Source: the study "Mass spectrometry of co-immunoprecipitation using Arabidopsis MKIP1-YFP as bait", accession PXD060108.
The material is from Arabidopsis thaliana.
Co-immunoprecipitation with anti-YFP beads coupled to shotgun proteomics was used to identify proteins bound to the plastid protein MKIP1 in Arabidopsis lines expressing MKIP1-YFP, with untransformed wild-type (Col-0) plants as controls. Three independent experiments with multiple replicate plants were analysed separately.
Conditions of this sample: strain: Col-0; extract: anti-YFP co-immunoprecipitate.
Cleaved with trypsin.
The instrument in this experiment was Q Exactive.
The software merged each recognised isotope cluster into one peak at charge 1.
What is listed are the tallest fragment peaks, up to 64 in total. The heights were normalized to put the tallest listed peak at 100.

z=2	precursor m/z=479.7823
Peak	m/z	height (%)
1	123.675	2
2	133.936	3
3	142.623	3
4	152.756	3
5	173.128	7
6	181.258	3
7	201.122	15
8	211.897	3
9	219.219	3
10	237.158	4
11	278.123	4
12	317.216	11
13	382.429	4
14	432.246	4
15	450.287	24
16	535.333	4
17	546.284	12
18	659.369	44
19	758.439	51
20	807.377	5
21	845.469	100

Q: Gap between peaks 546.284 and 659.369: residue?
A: Peak-to-peak difference 113.085; matches leucine or isoleucine (L/I), residue mass 113.084.

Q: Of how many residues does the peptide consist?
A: It has 9 residues.

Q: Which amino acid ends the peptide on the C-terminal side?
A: That is lysine (K).

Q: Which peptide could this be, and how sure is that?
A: ISVLNDGLK 99%

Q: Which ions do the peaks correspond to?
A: 173.128 -> a2 | 201.122 -> b2 | 317.216 -> y3 | 432.246 -> y4 | 546.284 -> y5 | 659.369 -> y6 | 758.439 -> y7 | 845.469 -> y8

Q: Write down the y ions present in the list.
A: y3, y4, y5, y6, y7 and y8.

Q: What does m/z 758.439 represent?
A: m/z 758.439 is y7: the last 7 residues (VLNDGLK), charge 1+.